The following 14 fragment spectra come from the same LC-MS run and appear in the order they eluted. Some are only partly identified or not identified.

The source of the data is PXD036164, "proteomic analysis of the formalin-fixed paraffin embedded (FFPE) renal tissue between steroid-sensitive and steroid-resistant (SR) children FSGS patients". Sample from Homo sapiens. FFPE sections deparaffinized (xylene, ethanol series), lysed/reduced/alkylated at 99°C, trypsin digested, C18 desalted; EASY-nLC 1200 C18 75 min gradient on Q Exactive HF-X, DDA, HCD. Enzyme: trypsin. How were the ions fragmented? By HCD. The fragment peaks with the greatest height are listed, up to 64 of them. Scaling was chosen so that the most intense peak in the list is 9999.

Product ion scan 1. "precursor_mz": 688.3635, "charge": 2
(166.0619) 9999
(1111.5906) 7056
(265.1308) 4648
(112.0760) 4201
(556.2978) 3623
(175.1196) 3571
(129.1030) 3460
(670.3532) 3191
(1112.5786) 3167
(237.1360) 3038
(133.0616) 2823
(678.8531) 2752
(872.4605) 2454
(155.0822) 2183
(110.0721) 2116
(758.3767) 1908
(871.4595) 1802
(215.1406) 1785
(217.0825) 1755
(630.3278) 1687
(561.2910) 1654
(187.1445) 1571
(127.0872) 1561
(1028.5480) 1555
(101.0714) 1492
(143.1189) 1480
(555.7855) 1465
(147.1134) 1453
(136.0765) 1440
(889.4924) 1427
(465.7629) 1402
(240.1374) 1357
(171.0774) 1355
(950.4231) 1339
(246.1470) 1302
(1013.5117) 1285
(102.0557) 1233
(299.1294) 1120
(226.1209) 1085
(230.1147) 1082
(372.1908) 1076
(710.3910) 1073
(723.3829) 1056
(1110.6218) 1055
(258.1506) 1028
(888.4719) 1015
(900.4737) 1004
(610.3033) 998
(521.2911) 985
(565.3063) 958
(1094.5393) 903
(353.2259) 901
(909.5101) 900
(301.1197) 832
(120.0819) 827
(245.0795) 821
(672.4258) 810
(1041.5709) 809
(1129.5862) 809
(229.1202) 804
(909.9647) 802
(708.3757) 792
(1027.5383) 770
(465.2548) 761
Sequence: [Formyl]-HVPGGGNVQIQNK
Certainty: 0.40
Next best: none in contention
Explained peaks: 147.1134 [y1], 1111.5906 [y11], 556.2978 [y11 2+], 166.0619 [b1], 265.1308 [b2], 129.1030 [y1-H2O], 372.1908 [y3-NH3], 237.1360 [a2], 101.0714 [Imm-Q], 110.0721 [Imm-H]

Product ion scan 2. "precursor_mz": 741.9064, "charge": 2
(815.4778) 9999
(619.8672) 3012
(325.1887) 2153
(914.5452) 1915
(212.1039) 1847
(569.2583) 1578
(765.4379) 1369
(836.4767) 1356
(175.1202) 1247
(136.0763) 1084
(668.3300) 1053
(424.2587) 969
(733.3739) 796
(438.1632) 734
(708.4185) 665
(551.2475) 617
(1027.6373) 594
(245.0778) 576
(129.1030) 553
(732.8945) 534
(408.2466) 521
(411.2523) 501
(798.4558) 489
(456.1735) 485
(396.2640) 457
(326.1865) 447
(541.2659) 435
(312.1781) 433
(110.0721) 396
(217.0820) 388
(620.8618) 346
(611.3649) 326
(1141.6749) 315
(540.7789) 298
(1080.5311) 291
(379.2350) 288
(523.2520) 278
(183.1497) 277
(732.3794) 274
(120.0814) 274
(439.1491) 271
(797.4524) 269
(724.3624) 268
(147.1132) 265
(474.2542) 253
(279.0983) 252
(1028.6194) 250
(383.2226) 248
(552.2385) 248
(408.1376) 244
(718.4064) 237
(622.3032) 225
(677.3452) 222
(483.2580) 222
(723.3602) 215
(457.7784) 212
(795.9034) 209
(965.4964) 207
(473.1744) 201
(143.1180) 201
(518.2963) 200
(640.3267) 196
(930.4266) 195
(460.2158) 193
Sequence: EDPNLVPSISNK[Methyl]R
Certainty: 0.85
Next best: none in contention
Modified residues: methylation on K12 | Monoisotopic mass: 1481.7838 Da | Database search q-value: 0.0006
Explained peaks: 175.1202 [y1], 815.4778 [y7], 408.2466 [y7 2+], 914.5452 [y8], 457.7784 [y8 2+], 1027.6373 [y9], 1141.6749 [y10], 619.8672 [y11 2+], 245.0778 [b2], 456.1735 [b4], 569.2583 [b5], 668.3300 [b6], 965.4964 [b9], 798.4558 [y7-NH3], 438.1632 [b4-H2O], 439.1491 [b4-NH3], 551.2475 [b5-H2O], 552.2385 [b5-NH3], 217.0820 [a2], 541.2659 [a5], 732.8945 [precursor-H2O 2+], 212.1039 [internal PN], 325.1887 [internal PNL], 424.2587 [internal PNLV]

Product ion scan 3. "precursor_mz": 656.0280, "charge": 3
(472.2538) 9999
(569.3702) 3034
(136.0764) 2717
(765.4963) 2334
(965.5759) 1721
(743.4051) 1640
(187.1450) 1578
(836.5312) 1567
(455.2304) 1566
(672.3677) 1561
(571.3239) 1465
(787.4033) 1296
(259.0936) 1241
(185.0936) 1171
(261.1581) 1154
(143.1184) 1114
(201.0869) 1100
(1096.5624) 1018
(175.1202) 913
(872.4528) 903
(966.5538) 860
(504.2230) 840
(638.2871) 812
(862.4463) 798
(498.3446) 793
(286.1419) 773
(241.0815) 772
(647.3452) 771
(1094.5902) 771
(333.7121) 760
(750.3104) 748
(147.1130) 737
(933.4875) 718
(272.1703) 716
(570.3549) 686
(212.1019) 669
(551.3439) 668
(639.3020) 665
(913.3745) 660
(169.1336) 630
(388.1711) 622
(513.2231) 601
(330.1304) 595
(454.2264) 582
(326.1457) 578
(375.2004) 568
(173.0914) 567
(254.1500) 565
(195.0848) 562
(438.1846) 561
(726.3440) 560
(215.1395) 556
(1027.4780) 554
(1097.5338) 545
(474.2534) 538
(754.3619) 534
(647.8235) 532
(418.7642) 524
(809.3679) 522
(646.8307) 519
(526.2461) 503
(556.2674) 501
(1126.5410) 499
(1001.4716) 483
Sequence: EK[Methyl]LIAPVAEEEATVPNNK
Certainty: 0.70
Next best: E[Methyl]KLIAPVAEEEATVPNNK (confidence 0.20)
The fragments leave the site open.
Explained peaks, taking the likeliest candidate: 147.1130 [y1], 261.1581 [y2], 375.2004 [y3], 472.2538 [y4], 571.3239 [y5], 672.3677 [y6], 743.4051 [y7], 872.4528 [y8], 1001.4716 [y9], 569.3702 [b5], 333.7121 [b6 2+], 765.4963 [b7], 836.5312 [b8], 418.7642 [b8 2+], 965.5759 [b9], 1094.5902 [b10], 455.2304 [y4-NH3], 726.3440 [y14-NH3 2+], 254.1500 [b2-H2O], 173.0914 [internal AT], 201.0869 [internal AE], 212.1019 [internal PN], 241.0815 [internal EE-H2O], 259.0936 [internal EE], 326.1457 [internal PNN], 330.1304 [internal AEE]

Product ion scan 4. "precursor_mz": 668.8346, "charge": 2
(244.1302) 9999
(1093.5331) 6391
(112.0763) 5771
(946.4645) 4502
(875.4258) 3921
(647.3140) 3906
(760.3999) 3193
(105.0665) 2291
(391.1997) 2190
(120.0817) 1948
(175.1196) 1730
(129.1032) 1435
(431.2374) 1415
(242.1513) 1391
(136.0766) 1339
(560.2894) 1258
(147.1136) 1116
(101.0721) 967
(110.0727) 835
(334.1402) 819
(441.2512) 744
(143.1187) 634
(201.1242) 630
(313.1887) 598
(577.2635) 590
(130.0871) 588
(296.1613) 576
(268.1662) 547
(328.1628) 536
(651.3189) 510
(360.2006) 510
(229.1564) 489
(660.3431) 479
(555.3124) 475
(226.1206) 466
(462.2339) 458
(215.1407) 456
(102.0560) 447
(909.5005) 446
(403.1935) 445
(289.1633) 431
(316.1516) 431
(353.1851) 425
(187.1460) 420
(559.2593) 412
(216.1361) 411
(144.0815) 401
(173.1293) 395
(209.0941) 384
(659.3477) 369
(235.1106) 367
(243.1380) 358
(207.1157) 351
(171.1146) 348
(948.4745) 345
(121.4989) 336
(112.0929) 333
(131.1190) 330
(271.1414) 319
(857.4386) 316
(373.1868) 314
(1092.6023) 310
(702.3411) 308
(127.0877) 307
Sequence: SK[Formyl]FADLSEAANR
Certainty: 0.65
Next best: [Formyl]-SKFADLSEAANR (confidence 0.25)
The fragments leave the site open.
Explained peaks, taking the likeliest candidate: 175.1196 [y1], 289.1633 [y2], 360.2006 [y3], 431.2374 [y4], 647.3140 [y6], 760.3999 [y7], 875.4258 [y8], 946.4645 [y9], 1093.5331 [y10], 244.1302 [b2], 391.1997 [b3], 462.2339 [b4], 577.2635 [b5], 226.1206 [b2-H2O], 373.1868 [b3-H2O], 559.2593 [b5-H2O], 216.1361 [a2], 173.1293 [internal LS-CO], 201.1242 [internal LS], 316.1516 [internal DLS], 334.1402 [internal FAD], 102.0560 [Imm-E], 120.0817 [Imm-F]

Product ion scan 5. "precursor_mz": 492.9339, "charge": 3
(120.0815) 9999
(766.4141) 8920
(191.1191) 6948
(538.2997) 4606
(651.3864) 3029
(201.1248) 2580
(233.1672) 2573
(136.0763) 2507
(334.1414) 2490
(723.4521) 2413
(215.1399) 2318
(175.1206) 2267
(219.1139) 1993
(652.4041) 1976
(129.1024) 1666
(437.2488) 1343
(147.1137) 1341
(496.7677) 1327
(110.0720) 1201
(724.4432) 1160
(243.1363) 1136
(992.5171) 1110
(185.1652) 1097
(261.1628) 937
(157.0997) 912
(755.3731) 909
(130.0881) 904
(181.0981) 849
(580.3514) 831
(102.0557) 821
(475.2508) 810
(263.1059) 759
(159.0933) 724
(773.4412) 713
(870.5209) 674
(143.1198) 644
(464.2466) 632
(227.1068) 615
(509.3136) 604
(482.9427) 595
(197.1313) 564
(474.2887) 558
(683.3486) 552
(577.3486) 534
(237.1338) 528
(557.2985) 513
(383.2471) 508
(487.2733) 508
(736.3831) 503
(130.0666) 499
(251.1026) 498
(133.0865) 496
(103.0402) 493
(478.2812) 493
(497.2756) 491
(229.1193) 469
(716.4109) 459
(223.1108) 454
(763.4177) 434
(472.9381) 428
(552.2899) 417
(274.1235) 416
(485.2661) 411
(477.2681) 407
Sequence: LEIEPEWAYGK[Methyl]K
Certainty: 0.70
Next best: none in contention
Explained peaks: 147.1137 [y1], 509.3136 [y4], 580.3514 [y5], 992.5171 [y8], 496.7677 [y8 2+], 243.1363 [b2], 485.2661 [b4], 129.1024 [y1-H2O], 130.0881 [y1-NH3], 552.2899 [y9-H2O 2+], 215.1399 [a2], 102.0557 [Imm-E], 136.0763 [Imm-Y], 159.0933 [Imm-W]

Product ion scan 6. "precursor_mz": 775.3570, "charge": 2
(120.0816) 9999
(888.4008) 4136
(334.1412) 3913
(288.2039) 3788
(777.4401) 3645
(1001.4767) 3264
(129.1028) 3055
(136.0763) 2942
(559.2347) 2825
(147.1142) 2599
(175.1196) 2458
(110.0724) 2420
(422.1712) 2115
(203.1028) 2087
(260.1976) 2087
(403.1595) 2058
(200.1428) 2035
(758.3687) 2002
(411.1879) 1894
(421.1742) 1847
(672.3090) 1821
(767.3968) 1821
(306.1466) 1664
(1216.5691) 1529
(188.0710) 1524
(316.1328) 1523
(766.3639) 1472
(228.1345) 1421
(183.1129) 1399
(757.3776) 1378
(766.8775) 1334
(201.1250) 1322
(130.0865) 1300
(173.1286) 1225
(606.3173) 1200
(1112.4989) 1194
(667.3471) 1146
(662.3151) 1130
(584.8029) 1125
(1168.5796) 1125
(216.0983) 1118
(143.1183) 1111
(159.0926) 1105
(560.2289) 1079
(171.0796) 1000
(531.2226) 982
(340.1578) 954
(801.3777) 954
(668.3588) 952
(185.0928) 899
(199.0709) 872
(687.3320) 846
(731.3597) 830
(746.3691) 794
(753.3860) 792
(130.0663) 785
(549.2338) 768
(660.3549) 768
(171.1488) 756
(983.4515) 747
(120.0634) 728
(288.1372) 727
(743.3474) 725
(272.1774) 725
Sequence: [Formyl]-GTFSQLSELHC[Carbamidomethyl]DK
Certainty: 0.85
Next best: none in contention
Modified residues: formylation on the N-terminus and carbamidomethylation on C11 | Monoisotopic mass: 1548.6879 Da | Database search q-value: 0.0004
Explained peaks: 147.1142 [y1], 422.1712 [y3], 559.2347 [y4], 672.3090 [y5], 888.4008 [y7], 1001.4767 [y8], 1216.5691 [y10], 334.1412 [b3], 421.1742 [b4], 549.2338 [b5], 662.3151 [b6], 129.1028 [y1-H2O], 130.0865 [y1-NH3], 983.4515 [y8-H2O], 1112.4989 [y9-NH3], 316.1328 [b3-H2O], 403.1595 [b4-H2O], 531.2226 [b5-H2O], 306.1466 [a3], 766.3639 [precursor-H2O 2+], 173.1286 [internal LS-CO], 183.1129 [internal LS-H2O], 201.1250 [internal LS], 216.0983 [internal SQ], 110.0724 [Imm-H], 120.0816 [Imm-F]

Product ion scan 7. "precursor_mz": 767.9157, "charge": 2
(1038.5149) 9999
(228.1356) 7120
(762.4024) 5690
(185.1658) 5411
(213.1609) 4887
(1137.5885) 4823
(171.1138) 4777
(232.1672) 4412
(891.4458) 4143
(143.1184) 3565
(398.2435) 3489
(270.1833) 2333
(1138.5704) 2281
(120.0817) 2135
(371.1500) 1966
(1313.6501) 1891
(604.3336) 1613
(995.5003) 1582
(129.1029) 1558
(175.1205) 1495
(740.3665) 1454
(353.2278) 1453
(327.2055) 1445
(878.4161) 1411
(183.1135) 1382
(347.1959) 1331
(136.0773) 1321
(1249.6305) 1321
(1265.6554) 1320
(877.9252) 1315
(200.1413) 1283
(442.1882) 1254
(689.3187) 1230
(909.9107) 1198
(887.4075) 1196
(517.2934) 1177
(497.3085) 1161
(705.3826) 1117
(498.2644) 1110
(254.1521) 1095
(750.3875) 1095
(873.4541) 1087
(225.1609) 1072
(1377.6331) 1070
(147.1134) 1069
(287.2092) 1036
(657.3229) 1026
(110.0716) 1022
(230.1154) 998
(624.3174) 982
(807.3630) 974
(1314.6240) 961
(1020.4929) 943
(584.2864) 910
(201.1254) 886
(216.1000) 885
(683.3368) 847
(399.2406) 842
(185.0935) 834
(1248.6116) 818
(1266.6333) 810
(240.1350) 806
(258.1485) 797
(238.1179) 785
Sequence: unknown

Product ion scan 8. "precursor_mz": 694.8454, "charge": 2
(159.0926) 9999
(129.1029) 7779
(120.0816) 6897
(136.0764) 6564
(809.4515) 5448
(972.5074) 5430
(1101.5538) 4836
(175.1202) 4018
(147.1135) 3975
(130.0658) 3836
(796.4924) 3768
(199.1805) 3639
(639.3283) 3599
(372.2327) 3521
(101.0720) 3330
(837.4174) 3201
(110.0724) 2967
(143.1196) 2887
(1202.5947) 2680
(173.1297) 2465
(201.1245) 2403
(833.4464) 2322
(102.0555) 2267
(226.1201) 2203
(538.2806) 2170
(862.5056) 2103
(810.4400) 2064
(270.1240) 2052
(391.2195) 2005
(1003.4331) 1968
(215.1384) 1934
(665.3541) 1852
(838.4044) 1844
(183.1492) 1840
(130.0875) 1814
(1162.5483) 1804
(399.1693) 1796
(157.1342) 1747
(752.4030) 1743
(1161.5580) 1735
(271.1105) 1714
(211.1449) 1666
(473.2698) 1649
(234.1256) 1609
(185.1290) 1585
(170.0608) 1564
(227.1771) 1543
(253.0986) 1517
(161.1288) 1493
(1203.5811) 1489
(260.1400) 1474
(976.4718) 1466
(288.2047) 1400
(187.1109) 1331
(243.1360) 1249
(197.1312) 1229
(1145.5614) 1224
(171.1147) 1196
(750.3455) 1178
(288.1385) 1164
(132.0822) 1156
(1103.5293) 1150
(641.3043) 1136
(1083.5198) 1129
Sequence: WTEYGLTFTE[Methyl]K
Certainty: 0.85
Next best: none in contention
Modified residues: methylation on E10 | Monoisotopic mass: 1387.6660 Da | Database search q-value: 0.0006
Explained peaks: 147.1135 [y1], 391.2195 [y3], 538.2806 [y4], 639.3283 [y5], 809.4515 [y7], 972.5074 [y8], 1101.5538 [y9], 1202.5947 [y10], 288.1385 [b2], 750.3455 [b6], 129.1029 [y1-H2O], 130.0875 [y1-NH3], 1083.5198 [y9-H2O], 270.1240 [b2-H2O], 399.1693 [b3-H2O], 260.1400 [a2], 102.0555 [Imm-E], 120.0816 [Imm-F], 136.0764 [Imm-Y], 159.0926 [Imm-W]

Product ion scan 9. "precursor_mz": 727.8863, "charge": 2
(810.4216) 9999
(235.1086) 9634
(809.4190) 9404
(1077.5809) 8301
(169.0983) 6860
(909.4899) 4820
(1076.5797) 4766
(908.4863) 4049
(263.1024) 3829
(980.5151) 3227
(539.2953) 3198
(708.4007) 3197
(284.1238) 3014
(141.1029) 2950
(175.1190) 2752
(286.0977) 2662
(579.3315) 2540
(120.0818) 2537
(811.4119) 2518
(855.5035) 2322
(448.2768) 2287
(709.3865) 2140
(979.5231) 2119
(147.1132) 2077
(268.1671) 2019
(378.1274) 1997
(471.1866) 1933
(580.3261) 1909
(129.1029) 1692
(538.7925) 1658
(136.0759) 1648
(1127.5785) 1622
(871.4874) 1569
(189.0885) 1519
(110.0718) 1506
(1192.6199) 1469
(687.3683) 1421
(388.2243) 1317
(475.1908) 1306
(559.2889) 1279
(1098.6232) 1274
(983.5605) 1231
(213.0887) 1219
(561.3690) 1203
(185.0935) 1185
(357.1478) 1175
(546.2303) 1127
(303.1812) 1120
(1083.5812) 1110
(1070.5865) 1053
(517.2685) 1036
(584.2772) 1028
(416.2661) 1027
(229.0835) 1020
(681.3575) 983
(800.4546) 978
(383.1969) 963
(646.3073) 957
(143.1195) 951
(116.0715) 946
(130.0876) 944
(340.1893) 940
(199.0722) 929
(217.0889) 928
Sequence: [Formyl]-EAGAGGLAIAVEGPSK
Certainty: 0.40
Next best: none in contention
Explained peaks: 147.1132 [y1], 388.2243 [y4], 517.2685 [y5], 687.3683 [y7], 800.4546 [y8], 871.4874 [y9], 1098.6232 [y12], 229.0835 [b2], 286.0977 [b3], 357.1478 [b4], 471.1866 [b6], 584.2772 [b7], 129.1029 [y1-H2O], 130.0876 [y1-NH3]

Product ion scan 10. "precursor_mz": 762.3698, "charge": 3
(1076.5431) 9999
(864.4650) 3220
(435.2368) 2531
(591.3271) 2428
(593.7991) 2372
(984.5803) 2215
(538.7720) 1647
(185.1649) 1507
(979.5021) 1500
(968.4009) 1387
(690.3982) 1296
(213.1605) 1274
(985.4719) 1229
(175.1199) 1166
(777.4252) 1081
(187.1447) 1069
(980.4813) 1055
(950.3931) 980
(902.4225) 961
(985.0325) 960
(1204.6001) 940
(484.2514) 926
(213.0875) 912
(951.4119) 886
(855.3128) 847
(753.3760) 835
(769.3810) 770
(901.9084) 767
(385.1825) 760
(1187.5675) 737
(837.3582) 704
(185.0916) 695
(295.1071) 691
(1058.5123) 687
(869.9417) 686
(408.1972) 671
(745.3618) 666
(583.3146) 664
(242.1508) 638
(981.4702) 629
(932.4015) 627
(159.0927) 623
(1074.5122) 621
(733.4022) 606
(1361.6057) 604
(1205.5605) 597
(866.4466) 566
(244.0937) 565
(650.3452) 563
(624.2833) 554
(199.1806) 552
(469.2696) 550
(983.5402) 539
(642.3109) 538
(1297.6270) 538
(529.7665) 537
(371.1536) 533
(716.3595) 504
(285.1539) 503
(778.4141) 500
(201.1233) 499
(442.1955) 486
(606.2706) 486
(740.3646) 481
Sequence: GGETSEMYLIQPDSSVK[Formyl]PYR
Certainty: 0.90
Next best: none in contention
Modified residues: formylation on K17 | Monoisotopic mass: 2284.0682 Da | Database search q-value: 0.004
Explained peaks: 175.1199 [y1], 435.2368 [y3], 591.3271 [y4], 690.3982 [y5], 777.4252 [y6], 864.4650 [y7], 979.5021 [y8], 1076.5431 [y9], 538.7720 [y9 2+], 1204.6001 [y10], 244.0937 [b3], 855.3128 [b8], 968.4009 [b9], 1058.5123 [y9-H2O], 529.7665 [y9-H2O 2+], 1187.5675 [y10-NH3], 593.7991 [y10-H2O 2+], 650.3452 [y11-H2O 2+], 950.3931 [b9-H2O], 185.0916 [internal PD-CO], 213.0875 [internal PD], 242.1508 [internal IQ], 408.1972 [internal MYL], 642.3109 [internal PDSSVK[Formyl]]

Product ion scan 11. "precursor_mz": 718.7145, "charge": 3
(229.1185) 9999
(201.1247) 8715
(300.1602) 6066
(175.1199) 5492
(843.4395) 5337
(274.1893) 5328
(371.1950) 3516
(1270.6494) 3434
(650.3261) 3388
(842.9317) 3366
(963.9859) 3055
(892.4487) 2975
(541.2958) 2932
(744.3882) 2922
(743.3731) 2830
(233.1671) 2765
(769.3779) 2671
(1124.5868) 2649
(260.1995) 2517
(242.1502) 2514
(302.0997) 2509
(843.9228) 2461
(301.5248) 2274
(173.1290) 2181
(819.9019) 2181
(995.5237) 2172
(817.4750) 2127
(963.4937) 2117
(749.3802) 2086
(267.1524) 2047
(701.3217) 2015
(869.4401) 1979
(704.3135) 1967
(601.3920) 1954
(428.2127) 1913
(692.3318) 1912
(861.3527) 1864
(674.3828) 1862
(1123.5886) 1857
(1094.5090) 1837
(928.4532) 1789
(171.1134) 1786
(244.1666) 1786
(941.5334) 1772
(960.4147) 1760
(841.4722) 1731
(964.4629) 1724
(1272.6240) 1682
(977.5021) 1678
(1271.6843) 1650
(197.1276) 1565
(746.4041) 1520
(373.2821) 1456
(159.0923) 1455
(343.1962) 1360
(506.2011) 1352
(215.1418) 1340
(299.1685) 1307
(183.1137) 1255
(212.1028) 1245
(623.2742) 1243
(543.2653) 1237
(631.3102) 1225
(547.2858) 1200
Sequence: VEAAVGEDLFQEAH[Carbamidomethyl]EVILK
Certainty: 0.25
Next best: VEAAVGEDLFQE[Carbamidomethyl]AHEVILK (confidence 0.05)
The fragments leave the site open.
Explained peaks, taking the likeliest candidate: 260.1995 [y2], 373.2821 [y3], 601.3920 [y5], 1123.5886 [y9], 842.9317 [y14 2+], 892.4487 [y15 2+], 963.4937 [y17 2+], 229.1185 [b2], 300.1602 [b3], 371.1950 [b4], 201.1247 [a2], 343.1962 [a4], 242.1502 [internal AAV], 302.0997 [internal GED], 843.4395 [y14 2+ M+1]

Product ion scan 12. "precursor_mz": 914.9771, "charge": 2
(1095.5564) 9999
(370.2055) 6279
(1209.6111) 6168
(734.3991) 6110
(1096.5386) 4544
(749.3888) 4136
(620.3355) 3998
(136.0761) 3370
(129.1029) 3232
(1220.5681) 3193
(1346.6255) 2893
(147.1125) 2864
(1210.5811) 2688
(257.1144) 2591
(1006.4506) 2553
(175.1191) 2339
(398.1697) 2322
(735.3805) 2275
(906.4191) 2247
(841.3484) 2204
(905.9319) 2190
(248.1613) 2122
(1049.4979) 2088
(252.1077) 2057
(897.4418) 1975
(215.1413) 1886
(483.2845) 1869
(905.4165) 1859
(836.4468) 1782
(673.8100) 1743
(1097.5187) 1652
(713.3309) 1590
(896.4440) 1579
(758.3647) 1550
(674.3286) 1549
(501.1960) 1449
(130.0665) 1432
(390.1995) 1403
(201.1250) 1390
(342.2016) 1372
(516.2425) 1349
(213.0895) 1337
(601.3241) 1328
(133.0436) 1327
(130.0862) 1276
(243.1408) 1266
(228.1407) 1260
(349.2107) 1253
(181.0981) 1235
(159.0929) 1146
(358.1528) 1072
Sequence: [Formyl]-VELLHNPAFC[Carbamidomethyl]SLATTK
Certainty: 0.40
Next best: none in contention
Explained peaks: 147.1125 [y1], 248.1613 [y2], 349.2107 [y3], 1095.5564 [y10], 1209.6111 [y11], 257.1144 [b2], 483.2845 [b4], 620.3355 [b5], 129.1029 [y1-H2O], 130.0862 [y1-NH3], 342.2016 [a3], 133.0436 [Imm-C(cam)]

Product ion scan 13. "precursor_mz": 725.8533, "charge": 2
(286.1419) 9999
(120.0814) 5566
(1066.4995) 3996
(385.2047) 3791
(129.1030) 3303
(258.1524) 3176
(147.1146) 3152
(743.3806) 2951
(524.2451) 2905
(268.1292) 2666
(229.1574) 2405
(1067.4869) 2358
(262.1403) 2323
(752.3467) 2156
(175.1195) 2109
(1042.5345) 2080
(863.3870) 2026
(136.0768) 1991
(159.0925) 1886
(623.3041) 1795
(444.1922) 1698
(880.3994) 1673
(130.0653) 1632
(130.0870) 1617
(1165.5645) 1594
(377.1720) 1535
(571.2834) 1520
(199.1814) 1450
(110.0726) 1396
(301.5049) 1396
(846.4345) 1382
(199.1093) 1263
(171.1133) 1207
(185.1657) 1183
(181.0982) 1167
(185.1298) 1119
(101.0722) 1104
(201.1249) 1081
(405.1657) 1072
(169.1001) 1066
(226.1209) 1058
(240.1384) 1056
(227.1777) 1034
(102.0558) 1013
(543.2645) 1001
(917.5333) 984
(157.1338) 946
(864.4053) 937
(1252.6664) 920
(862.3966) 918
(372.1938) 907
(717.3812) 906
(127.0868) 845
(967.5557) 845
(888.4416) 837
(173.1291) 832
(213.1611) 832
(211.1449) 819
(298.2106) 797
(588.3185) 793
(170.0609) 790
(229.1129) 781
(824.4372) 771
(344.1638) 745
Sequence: [Formyl]-GSIVWQEVFDDK
Certainty: 0.90
Next best: none in contention
Modified residues: formylation on the N-terminus | Monoisotopic mass: 1449.6776 Da | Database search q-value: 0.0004
Explained peaks: 147.1146 [y1], 262.1403 [y2], 377.1720 [y3], 524.2451 [y4], 623.3041 [y5], 752.3467 [y6], 880.3994 [y7], 1066.4995 [y8], 1165.5645 [y9], 286.1419 [b3], 385.2047 [b4], 571.2834 [b5], 129.1030 [y1-H2O], 130.0870 [y1-NH3], 862.3966 [y7-H2O], 863.3870 [y7-NH3], 268.1292 [b3-H2O], 173.1291 [internal SI-CO], 185.1657 [internal IV-CO], 201.1249 [internal SI], 213.1611 [internal IV], 444.1922 [internal WQE], 101.0722 [Imm-Q], 102.0558 [Imm-E], 120.0814 [Imm-F], 159.0925 [Imm-W]

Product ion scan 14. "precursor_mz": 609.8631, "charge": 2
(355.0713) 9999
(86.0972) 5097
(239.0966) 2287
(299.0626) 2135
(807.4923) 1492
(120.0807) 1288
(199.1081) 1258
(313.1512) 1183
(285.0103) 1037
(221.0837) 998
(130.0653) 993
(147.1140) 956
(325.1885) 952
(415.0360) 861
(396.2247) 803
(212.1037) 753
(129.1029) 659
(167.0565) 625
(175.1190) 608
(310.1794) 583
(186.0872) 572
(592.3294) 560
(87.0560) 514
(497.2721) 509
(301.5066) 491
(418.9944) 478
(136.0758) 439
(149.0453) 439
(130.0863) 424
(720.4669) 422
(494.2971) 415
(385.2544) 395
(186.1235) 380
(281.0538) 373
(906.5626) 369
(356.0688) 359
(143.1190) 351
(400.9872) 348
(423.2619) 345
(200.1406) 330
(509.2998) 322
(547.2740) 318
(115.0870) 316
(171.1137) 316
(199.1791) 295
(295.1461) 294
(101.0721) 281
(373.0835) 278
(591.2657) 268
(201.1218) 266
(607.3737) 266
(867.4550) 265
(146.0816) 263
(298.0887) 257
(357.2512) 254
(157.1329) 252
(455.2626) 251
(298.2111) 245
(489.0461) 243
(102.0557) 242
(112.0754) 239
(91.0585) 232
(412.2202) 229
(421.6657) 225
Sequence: [Formyl]-VANVSLLALYK
Certainty: 0.85
Next best: none in contention
Modified residues: formylation on the N-terminus | Monoisotopic mass: 1217.7020 Da | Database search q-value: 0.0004
Explained peaks: 147.1140 [y1], 310.1794 [y2], 423.2619 [y3], 494.2971 [y4], 607.3737 [y5], 720.4669 [y6], 807.4923 [y7], 906.5626 [y8], 199.1081 [b2], 313.1512 [b3], 412.2202 [b4], 129.1029 [y1-H2O], 130.0863 [y1-NH3], 171.1137 [a2], 298.2111 [internal LLA], 86.0972 [Imm-L/I], 87.0560 [Imm-N], 136.0758 [Imm-Y]